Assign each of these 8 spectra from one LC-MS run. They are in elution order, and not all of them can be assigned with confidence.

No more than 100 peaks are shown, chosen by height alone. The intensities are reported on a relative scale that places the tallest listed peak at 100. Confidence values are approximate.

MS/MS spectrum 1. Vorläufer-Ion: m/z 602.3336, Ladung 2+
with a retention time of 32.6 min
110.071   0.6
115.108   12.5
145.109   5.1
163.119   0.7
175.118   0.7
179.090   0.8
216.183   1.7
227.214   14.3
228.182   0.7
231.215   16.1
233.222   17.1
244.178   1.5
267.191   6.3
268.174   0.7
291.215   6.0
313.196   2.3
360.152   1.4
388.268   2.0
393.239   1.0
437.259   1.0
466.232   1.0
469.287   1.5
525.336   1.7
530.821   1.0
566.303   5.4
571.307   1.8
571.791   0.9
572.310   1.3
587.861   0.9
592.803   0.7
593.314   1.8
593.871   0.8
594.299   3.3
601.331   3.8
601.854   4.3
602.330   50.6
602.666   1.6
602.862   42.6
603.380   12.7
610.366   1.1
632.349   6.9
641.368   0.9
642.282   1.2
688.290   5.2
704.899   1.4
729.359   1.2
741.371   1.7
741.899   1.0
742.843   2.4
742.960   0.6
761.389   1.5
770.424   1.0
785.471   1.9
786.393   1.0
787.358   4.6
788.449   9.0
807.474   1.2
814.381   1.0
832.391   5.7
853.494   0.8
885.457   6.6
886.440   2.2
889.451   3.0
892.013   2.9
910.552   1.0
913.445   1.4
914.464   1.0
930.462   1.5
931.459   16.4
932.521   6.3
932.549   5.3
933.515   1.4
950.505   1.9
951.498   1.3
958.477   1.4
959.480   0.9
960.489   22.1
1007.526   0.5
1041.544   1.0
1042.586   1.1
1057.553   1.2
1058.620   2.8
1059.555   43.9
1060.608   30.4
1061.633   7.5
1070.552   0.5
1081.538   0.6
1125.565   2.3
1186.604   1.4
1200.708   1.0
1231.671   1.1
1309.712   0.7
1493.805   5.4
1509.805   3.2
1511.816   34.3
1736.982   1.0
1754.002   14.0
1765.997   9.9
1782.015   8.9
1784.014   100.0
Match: [iTRAQ4plex]-VAQEYGVK[iTRAQ4plex] with a sodium ion in place of a proton (+21.982 Da); the site is not settled
Match probability: 0.40
Not ruled out: n/a
Observed mass: 1202.653 Da
Identified fragments:
291.22: y1
610.37: y4
761.39: y5
889.45: y6
960.49: y7
244.18: b1
594.30: b4
814.38: b6
913.45: b7
216.18: a1
566.30: a4
786.39: a6
885.46: a7
602.33: p++
145.11: tag ion
115.11: reporter ion

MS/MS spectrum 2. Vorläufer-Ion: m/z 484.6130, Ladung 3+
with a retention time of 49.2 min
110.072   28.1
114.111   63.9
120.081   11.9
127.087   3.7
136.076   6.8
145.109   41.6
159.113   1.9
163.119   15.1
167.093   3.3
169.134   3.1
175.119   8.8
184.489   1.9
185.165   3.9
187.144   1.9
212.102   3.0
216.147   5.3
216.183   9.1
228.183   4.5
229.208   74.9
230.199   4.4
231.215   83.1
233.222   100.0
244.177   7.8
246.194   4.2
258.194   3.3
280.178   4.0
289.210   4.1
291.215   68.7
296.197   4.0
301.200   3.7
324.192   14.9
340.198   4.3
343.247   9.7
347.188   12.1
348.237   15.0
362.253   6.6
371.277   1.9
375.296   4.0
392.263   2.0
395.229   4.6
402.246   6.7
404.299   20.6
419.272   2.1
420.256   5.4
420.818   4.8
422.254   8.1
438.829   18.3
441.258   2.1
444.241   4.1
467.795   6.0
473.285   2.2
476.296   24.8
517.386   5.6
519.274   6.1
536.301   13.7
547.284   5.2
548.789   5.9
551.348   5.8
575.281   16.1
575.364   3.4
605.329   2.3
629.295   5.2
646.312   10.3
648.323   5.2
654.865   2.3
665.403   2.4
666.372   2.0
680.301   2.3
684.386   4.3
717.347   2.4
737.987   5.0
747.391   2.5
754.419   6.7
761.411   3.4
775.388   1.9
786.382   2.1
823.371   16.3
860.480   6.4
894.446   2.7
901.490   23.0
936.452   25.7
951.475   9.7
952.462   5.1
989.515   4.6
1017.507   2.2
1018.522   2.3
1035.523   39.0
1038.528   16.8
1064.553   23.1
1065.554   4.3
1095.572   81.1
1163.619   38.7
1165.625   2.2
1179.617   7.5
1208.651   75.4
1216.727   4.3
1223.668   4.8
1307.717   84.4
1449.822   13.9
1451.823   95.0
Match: [iTRAQ4plex]-VIGHFAQIEK[iTRAQ4plex], carrying a sodium ion in place of a proton (+21.982 Da) at an undetermined site
Match probability: 0.85
Not ruled out: n/a
Observed mass: 1450.817 Da
Identified fragments:
291.22: y1
754.42: y5
901.49: y6
1095.57: y8
1208.65: y9
244.18: b1
551.35: b4
216.18: a1
1451.82: p
110.07: immonium H
120.08: immonium F
145.11: tag ion
114.11: reporter ion

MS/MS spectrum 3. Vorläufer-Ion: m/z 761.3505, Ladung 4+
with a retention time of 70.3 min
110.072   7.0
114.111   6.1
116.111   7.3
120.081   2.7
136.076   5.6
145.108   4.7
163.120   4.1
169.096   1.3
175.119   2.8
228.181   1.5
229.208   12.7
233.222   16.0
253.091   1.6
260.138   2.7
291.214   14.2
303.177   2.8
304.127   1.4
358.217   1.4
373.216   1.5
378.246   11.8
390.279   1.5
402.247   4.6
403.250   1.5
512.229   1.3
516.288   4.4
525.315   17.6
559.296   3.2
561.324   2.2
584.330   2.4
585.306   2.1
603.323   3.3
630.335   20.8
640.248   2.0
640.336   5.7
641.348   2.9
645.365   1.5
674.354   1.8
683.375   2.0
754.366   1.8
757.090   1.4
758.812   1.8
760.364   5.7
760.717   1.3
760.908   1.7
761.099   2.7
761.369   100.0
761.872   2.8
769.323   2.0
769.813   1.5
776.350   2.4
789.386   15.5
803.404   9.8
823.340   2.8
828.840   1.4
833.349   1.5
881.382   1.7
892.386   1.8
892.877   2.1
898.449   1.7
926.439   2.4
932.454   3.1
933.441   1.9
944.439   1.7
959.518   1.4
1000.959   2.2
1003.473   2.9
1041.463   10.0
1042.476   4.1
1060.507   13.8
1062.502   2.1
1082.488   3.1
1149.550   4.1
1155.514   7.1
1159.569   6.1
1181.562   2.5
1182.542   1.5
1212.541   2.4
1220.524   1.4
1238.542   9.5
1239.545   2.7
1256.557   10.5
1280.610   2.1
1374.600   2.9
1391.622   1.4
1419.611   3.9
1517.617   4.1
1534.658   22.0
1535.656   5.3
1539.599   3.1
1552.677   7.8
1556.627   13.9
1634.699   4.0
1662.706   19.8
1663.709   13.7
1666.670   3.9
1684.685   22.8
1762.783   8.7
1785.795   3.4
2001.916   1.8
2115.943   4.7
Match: unidentified
Observed mass: 3041.373 Da

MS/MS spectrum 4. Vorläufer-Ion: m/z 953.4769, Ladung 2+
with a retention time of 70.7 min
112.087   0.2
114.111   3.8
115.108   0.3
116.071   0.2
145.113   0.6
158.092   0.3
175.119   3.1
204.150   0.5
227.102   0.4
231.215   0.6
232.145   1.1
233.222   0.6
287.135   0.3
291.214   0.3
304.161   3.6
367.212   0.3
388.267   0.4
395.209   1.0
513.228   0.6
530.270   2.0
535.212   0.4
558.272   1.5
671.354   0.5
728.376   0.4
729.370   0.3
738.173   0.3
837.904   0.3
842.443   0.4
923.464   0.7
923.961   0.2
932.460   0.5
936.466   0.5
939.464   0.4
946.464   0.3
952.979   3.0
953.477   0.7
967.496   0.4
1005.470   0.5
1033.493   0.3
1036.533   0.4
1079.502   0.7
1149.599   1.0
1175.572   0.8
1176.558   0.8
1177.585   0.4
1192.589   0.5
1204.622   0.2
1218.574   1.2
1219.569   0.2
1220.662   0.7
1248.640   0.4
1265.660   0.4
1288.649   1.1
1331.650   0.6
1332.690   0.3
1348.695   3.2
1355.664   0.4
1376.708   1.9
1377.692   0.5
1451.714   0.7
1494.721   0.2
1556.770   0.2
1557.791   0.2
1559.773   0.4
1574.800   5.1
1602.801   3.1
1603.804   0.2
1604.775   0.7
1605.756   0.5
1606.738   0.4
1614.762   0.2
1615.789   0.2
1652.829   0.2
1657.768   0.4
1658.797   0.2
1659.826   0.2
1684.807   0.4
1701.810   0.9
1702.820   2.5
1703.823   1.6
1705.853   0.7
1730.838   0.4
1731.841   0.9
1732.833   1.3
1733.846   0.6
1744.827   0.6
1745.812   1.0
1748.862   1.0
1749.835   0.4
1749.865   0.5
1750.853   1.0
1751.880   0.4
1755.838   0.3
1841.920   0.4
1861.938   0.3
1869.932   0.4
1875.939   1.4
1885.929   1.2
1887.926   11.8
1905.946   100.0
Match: [iTRAQ4plex]-SYYLGLSNIAQPEER plus a sodium ion in place of a proton (+21.982 Da), site not determined
Match probability: 0.40
Not ruled out: n/a
Observed mass: 1904.939 Da
Identified fragments:
175.12: y1
304.16: y2
1348.70: y12
837.90: y14++
232.15: b1
395.21: b2
558.27: b3
671.35: b4
728.38: b5
1602.80: b13
1731.84: b14
158.09: y1-NH3
287.14: y2-NH3
535.21: y4-NH3
1218.57: y11-NH3
1331.65: y12-NH3
1494.72: y13-NH3
1657.77: y14-NH3
204.15: a1
367.21: a2
530.27: a3
1574.80: a13
953.48: p++
112.09: immonium R-NH3
114.11: reporter ion
115.11: reporter ion
1219.57: y11-NH3 isotope
1603.80: b13 isotope
1732.83: b14 isotope
1733.85: b14 2nd isotope

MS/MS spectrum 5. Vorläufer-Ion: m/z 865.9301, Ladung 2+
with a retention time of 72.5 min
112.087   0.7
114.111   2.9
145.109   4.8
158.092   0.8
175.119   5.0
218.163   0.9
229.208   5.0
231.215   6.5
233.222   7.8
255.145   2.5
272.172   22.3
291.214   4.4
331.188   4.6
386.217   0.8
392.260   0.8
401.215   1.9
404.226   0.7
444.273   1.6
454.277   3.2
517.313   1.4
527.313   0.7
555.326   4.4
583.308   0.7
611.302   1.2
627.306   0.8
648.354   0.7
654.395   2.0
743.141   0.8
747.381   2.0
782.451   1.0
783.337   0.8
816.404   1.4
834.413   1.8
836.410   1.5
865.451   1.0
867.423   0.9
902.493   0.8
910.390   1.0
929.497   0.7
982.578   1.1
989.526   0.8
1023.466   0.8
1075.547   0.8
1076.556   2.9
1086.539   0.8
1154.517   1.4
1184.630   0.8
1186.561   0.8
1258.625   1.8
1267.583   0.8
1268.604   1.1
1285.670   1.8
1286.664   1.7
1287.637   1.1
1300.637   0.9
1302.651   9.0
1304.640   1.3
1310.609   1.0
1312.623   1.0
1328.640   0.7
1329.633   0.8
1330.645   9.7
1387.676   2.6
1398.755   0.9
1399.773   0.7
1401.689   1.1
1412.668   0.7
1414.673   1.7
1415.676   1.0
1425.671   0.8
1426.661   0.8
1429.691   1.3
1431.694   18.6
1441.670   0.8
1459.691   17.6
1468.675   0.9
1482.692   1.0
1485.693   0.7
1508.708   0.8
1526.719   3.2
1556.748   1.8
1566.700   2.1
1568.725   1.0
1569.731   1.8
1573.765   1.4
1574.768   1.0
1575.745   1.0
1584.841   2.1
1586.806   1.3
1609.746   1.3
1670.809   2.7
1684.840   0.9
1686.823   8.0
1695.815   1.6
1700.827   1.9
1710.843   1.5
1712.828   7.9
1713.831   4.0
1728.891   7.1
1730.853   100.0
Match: [iTRAQ4plex]-TGTLMLFSSPEEPR + a sodium ion in place of a proton (+21.982 Da) (site open)
Match probability: 0.40
Not ruled out: n/a
Observed mass: 1729.846 Da
Identified fragments:
175.12: y1
272.17: y2
401.22: y3
1485.69: y13
404.23: b3
517.31: b4
648.35: b5
1330.65: b11
1459.69: b12
1556.75: b13
158.09: y1-NH3
255.15: y2-NH3
1310.61: y11-NH3
1468.68: y13-NH3
386.22: b3-H2O
1312.62: b11-H2O
1441.67: b12-H2O
218.16: a1
1302.65: a11
1431.69: a12
1730.85: p
112.09: immonium R-NH3
145.11: tag ion
114.11: reporter ion

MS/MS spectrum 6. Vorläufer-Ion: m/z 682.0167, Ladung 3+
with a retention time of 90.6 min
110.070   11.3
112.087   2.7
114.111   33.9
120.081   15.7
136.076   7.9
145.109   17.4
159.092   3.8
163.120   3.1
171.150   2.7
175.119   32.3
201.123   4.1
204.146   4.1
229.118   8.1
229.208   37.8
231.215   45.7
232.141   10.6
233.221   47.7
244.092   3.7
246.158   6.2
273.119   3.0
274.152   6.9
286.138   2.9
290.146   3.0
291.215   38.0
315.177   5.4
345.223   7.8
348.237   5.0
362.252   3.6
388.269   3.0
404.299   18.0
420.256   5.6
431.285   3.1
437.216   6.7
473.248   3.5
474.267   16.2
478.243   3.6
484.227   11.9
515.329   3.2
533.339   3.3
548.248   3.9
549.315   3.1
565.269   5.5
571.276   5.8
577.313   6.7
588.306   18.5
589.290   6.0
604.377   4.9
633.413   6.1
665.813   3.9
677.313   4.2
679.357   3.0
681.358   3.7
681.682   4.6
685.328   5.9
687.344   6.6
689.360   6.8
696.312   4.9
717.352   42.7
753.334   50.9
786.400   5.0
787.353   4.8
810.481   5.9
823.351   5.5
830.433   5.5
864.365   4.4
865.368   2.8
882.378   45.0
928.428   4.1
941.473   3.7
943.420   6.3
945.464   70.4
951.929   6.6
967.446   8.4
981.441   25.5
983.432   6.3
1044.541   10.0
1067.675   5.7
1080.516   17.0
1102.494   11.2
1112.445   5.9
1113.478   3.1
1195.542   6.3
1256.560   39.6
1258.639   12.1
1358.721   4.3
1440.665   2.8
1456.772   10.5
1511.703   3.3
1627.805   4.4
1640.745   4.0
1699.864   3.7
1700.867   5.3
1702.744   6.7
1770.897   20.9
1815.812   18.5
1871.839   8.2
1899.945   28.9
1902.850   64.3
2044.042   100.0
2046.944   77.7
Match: [iTRAQ4plex]-EAGADVVGFEDLAAEIK[iTRAQ4plex] with a sodium ion in place of a proton (+21.982 Da) (unlocalised)
Match probability: 0.90
Not ruled out: n/a
Observed mass: 2043.028 Da
Identified fragments:
291.22: y1
404.30: y2
533.34: y3
604.38: y4
1258.64: y10
679.36: y11++
1456.77: y12
1699.86: y15
1770.90: y16
274.15: b1
473.25: b4
687.34: b6
786.40: b7
1256.56: b11
1440.67: b13
1511.70: b14
1640.75: b15
515.33: y3-H2O
246.16: a1
2044.04: p
120.08: immonium F
145.11: tag ion
114.11: reporter ion
1700.87: y15 isotope

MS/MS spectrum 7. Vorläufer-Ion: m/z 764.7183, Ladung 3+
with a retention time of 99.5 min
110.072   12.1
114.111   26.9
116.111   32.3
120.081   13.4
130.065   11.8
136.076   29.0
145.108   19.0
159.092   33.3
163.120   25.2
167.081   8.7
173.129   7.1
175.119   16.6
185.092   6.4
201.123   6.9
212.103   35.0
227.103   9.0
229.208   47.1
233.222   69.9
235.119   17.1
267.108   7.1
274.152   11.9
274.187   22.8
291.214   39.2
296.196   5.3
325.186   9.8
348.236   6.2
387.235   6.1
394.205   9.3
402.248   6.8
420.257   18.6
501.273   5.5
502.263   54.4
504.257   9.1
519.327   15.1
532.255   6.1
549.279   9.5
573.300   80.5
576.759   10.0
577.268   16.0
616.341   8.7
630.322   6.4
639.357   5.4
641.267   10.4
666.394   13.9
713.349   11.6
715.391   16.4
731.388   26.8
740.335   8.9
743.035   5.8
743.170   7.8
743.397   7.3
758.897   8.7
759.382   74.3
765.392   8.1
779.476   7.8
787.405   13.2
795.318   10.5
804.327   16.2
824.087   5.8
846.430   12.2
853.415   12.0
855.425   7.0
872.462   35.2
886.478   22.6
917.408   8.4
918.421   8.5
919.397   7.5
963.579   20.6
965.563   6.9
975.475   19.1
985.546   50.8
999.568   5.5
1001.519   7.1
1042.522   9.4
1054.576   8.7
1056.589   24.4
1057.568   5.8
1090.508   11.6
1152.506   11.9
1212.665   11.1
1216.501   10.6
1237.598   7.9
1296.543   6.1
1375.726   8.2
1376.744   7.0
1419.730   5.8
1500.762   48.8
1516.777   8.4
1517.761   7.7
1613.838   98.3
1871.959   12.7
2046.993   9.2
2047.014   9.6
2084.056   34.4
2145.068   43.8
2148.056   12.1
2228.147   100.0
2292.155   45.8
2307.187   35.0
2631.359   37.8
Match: no reliable match
Observed mass: 2291.133 Da

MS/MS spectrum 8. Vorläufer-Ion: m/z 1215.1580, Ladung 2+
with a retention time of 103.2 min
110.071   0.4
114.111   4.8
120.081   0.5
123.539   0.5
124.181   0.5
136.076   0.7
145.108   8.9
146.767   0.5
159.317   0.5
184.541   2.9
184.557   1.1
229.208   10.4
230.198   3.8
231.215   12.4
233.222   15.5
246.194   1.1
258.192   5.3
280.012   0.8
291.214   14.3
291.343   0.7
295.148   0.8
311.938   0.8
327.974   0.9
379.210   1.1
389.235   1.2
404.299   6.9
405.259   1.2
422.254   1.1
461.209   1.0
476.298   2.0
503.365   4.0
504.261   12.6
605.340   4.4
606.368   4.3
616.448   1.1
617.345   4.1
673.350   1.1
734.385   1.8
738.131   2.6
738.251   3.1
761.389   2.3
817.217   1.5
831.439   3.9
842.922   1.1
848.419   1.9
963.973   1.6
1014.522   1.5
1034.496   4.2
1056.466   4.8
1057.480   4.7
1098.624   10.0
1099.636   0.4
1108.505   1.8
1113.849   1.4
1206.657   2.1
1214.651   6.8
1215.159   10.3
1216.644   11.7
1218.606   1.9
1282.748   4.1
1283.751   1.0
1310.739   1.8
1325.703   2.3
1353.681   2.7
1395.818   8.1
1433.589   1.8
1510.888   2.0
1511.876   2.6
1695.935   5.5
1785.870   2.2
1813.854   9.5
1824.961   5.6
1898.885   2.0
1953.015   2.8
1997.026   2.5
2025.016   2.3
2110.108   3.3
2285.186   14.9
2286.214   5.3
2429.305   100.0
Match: [iTRAQ4plex]-LFAEENADLALPAYELVLK[iTRAQ4plex] with a sodium ion in place of a proton (+21.982 Da) (unlocalised)
Match probability: 0.90
Not ruled out: n/a
Observed mass: 2428.301 Da
Identified fragments:
291.21: y1
404.30: y2
503.37: y3
616.45: y4
1098.62: y8
1282.75: y10
1395.82: y11
1695.94: y14
1824.96: y15
258.19: b1
405.26: b2
476.30: b3
605.34: b4
734.39: b5
848.42: b6
1034.50: b8
1218.61: b10
1813.85: b15
230.20: a1
1785.87: a15
1206.66: p-NH3++
1215.16: p++
2429.31: p
120.08: immonium F
136.08: immonium Y
145.11: tag ion
114.11: reporter ion
1099.64: y8 isotope
1283.75: y10 isotope

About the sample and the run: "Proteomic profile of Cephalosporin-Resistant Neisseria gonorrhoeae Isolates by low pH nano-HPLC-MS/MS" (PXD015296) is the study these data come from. Species sampled: Neisseria gonorrhoeae. Conditions of this sample: material: cells; medium: GC agar; time: 20 h growth; extract: whole-cell lysate, tryptic peptides; itraq channels: reference strain ATCC 49226 (114) and three cephalosporin-resistant clinical isolates (115, 116, 117). Peptides were produced with trypsin as the protease. The instrument was Q Exactive.